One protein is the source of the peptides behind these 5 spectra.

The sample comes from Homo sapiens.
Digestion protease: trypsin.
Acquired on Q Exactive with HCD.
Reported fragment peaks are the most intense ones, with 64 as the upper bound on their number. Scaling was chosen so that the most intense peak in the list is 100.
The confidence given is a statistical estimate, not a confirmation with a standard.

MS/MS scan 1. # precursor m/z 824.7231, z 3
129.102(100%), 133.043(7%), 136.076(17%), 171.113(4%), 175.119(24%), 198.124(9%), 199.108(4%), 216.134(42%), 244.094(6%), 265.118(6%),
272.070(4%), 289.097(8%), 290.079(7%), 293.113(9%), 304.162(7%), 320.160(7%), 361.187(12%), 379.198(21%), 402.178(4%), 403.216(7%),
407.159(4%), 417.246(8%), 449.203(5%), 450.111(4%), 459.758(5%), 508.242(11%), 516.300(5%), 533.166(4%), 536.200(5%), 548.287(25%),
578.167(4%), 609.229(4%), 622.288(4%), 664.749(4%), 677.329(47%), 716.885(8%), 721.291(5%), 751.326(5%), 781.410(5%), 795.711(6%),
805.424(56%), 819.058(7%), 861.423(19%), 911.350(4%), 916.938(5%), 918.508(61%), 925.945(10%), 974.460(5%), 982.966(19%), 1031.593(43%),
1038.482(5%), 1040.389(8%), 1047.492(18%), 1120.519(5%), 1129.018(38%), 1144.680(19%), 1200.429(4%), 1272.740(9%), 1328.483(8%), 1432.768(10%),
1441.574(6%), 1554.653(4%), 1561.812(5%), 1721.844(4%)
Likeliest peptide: SKYENEC(+57.02)EC(+57.02)QLLLKEMLER - firm
Matched peaks:
* 918.508 = y7
* 805.424 = y6
* 677.329 = y5
* 1031.593 = y8
* 216.134 = b2
* 1129.018 = y17^2
* 548.287 = y4
* 175.119 = y1
* 379.198 = b3
* 982.966 = y15^2
* 1144.680 = y9
* 861.423 = y13^2
* 1047.492 = y16^2
* 136.076 = Imm-Y
* 361.187 = b3-H2O
* 508.242 = b4
* 1432.768 = y11
* 925.945 = y14^2
* 293.113 = YE internal
* 198.124 = b2-H2O
* 1272.740 = y10
* 417.246 = y3
* 716.885 = y11^2
* 1328.483 = b10
* 289.097 = C(+57.02)Q internal
* 304.162 = y2
* 290.079 = EC(+57.02) internal
* 133.043 = Imm-C(cam)
* 403.216 = y6^2
* 265.118 = YE-CO internal
* 1441.574 = b11
* 244.094 = EN internal
* 795.711 = y18^3
* 1038.482 = y16-H2O^2
* 974.460 = y15-NH3^2
* 516.300 = y8^2
* 1561.812 = y12
* 751.326 = b6
* 781.410 = y12^2
* 916.938 = y14-H2O^2
* 721.291 = b11^2
* 459.758 = y7^2
* 536.200 = YENE internal
* 1721.844 = y13
* 1554.653 = b12
* 199.108 = b2-NH3
* 664.749 = b10^2
* 1200.429 = b9
* 272.070 = EC(+57.02)-H2O internal
* 407.159 = YEN internal
* 578.167 = C(+57.02)EC(+57.02)Q internal
* 911.350 = b7
* 450.111 = C(+57.02)EC(+57.02) internal
* 622.288 = b5
* 402.178 = C(+57.02)QL internal
* 533.166 = ENEC(+57.02) internal

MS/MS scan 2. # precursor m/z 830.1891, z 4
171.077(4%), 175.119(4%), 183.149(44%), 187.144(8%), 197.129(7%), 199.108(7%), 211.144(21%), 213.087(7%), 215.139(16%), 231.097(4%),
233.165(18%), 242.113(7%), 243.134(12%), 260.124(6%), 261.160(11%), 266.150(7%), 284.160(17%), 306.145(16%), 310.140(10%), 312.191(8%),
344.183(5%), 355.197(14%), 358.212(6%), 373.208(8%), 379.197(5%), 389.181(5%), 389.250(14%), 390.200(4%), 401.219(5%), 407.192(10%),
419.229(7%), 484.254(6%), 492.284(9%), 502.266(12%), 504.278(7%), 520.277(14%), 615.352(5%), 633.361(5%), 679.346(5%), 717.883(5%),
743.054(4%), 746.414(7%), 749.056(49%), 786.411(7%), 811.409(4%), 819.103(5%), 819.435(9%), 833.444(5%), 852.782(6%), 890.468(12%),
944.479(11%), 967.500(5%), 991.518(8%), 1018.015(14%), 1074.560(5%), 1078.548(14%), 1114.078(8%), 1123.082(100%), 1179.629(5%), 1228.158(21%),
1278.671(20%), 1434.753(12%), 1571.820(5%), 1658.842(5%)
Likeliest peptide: LTSAFIETPIPLFTQSHGVSLSTGSGGKDLTR - firm
Matched peaks:
* 1123.082 = y22^2
* 749.056 = y22^3
* 183.149 = PI-CO internal
* 1228.158 = y24^2
* 211.144 = PI internal
* 1278.671 = y13
* 233.165 = FI-CO internal
* 284.160 = b3-H2O
* 306.145 = SAF internal
* 215.139 = b2
* 520.277 = b5
* 355.197 = b4-H2O
* 1078.548 = y11
* 389.250 = y3
* 1018.015 = y20^2
* 243.134 = IE internal
* 890.468 = y9
* 502.266 = b5-H2O
* 1434.753 = y15
* 261.160 = FI internal
* 944.479 = y19^2
* 407.192 = TSAF internal
* 819.435 = y24^3 isotope
* 492.284 = a5
* 991.518 = y10
* 1114.078 = y22-H2O^2
* 373.208 = b4
* 187.144 = a2
* 312.191 = TPI internal
* 197.129 = b2-H2O
* 746.414 = y7
* 242.113 = TSA-H2O internal
* 419.229 = SAFI internal
* 504.278 = y4
* 199.108 = TP internal
* 213.087 = ET-H2O internal
* 786.411 = y16^2
* 358.212 = PLF internal
* 260.124 = TSA internal
* 852.782 = y25^3
* 1074.560 = y21^2
* 1179.629 = y23^2
* 1658.842 = y17
* 1571.820 = y16
* 833.444 = y8
* 344.183 = IET internal
* 717.883 = y15^2
* 615.352 = b6-H2O
* 819.103 = y24^3
* 633.361 = b6
* 175.119 = y1
* 390.200 = FIE internal
* 231.097 = ET internal

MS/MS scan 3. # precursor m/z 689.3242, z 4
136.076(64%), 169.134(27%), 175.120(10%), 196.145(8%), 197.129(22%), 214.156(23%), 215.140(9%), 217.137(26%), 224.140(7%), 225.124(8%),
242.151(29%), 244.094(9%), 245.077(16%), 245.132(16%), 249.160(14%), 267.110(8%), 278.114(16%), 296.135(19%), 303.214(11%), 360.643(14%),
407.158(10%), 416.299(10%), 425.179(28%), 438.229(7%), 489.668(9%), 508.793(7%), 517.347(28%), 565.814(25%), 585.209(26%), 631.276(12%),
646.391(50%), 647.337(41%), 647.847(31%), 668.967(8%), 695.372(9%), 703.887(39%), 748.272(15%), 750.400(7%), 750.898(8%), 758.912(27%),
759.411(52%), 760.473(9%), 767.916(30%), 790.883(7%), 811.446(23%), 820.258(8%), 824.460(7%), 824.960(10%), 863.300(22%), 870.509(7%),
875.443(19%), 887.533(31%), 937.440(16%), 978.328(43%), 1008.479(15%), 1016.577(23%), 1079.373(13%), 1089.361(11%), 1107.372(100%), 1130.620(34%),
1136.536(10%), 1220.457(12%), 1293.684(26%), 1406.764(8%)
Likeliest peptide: SAHEC(+57.02)YDDEIQLYNEQIETLRK - firm
Matched peaks:
* 1107.372 = b9
* 136.076 = Imm-Y
* 759.411 = y12-NH3^2
* 646.391 = y5
* 978.328 = b8
* 703.887 = y11^2
* 1130.620 = y9
* 887.533 = y7
* 767.916 = y12^2
* 242.151 = IQ internal
* 517.347 = y4
* 425.179 = b4
* 758.912 = y12-H2O^2
* 1293.684 = y10
* 585.209 = b5
* 565.814 = y9^2
* 214.156 = IQ-CO internal
* 1016.577 = y8
* 863.300 = b7
* 197.129 = TL-H2O internal
* 296.135 = b3
* 245.077 = DE internal
* 278.114 = YN internal
* 748.272 = b6
* 1079.373 = a9
* 1220.457 = b10
* 303.214 = y2
* 1089.361 = b9-H2O
* 407.158 = YNE internal
* 824.960 = y13^2 isotope
* 416.299 = y3
* 489.668 = b8^2
* 215.140 = TL internal
* 244.094 = NE internal
* 695.372 = y11-NH3^2
* 1406.764 = y11
* 267.110 = HE internal
* 870.509 = y7-NH3
* 824.460 = y13^2
* 508.793 = y8^2

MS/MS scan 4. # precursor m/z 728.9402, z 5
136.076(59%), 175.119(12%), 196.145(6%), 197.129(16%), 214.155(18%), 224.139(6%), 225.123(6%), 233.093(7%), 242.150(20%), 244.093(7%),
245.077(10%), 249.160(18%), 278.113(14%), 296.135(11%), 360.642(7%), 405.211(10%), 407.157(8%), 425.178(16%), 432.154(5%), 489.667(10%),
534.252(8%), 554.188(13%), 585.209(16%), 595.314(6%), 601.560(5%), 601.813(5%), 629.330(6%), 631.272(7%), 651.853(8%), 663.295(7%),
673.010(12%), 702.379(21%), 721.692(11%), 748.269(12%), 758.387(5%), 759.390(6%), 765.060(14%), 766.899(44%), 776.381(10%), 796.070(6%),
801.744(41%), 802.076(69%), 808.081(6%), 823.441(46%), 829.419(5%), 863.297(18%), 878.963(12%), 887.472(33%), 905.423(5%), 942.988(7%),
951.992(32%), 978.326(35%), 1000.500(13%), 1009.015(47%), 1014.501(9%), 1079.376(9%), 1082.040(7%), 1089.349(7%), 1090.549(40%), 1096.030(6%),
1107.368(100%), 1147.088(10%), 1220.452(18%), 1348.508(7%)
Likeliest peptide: SAHEC(+57.02)YDDEIQLYNEQIETLRKEIEETER - firm
Matched peaks:
* 1107.368 = b9
* 136.076 = Imm-Y
* 1009.015 = y16^2
* 823.441 = y13^2
* 766.899 = y12^2
* 1090.549 = y17^2
* 978.326 = b8
* 887.472 = y14^2
* 951.992 = y15^2
* 702.379 = y11^2
* 242.150 = IQ internal
* 1220.452 = b10
* 863.297 = b7
* 214.155 = IQ-CO internal
* 425.178 = b4
* 585.209 = b5
* 278.113 = YN internal
* 765.060 = y18^3
* 554.188 = b9^2
* 1000.500 = y16-NH3^2
* 878.963 = y14-NH3^2
* 673.010 = y16^3
* 175.119 = y1
* 748.269 = b6
* 296.135 = b3
* 1147.088 = y18^2
* 405.211 = y3
* 489.667 = b8^2
* 776.381 = y6
* 245.077 = DE internal
* 1079.376 = a9
* 534.252 = y4
* 407.157 = YNE internal
* 651.853 = y10^2
* 244.093 = NE internal
* 1082.040 = y17-NH3^2
* 942.988 = y15-H2O^2
* 1348.508 = b11
* 1089.349 = b9-H2O
* 663.295 = y5
* 595.314 = y9^2
* 905.423 = y7
* 758.387 = y12-NH3^2
* 432.154 = b7^2

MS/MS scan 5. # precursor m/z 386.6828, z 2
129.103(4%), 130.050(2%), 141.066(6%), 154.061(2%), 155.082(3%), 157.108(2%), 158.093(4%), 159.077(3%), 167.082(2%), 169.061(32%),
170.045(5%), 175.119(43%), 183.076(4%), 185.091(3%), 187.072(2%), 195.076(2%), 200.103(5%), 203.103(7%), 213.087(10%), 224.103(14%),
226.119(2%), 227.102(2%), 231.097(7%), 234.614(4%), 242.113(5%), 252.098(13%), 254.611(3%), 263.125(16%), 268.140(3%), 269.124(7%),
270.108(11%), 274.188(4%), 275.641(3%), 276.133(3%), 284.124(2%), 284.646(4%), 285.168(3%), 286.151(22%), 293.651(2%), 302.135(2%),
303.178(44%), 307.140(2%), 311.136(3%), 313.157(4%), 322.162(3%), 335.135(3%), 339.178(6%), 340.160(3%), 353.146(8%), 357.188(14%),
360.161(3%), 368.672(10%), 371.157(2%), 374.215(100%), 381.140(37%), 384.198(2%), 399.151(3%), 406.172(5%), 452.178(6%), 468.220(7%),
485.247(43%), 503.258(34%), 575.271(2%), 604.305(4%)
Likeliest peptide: (-17.03)-QGTEAQR - firm
Matched peaks:
* 374.215 = y3
* 303.178 = y2
* 175.119 = y1
* 485.247 = y4-H2O
* 381.140 = b4-H2O
* 503.258 = y4
* 169.061 = b2
* 286.151 = y2-NH3
* 357.188 = y3-NH3
* 252.098 = b3-H2O
* 270.108 = b3
* 213.087 = TE-H2O internal
* 231.097 = TE internal
* 203.103 = TE-CO internal
* 141.066 = a2
* 452.178 = b5-H2O
* 242.113 = a3
* 200.103 = AQ internal
* 158.093 = y1-NH3
* 604.305 = y5
* 322.162 = y6-H2O^2
* 285.168 = y2-H2O
* 399.151 = b4
* 159.077 = GT internal
* 302.135 = TEA internal
* 293.651 = y5-H2O^2
* 371.157 = a4
* 157.108 = y1-H2O
* 284.124 = TEA-H2O internal

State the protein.
Filensin (BFSP1, Q12934).

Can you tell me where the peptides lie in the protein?
QGTEAQR (112-118), SKYENECECQLLLKEMLER (125-143), SAHECYDDEIQLYNEQIETLRK (255-276), SAHECYDDEIQLYNEQIETLRKEIEETER (255-283), LTSAFIETPIPLFTQSHGVSLSTGSGGKDLTR (320-351).

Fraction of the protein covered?
That is 87 of 665 residues, so 13%.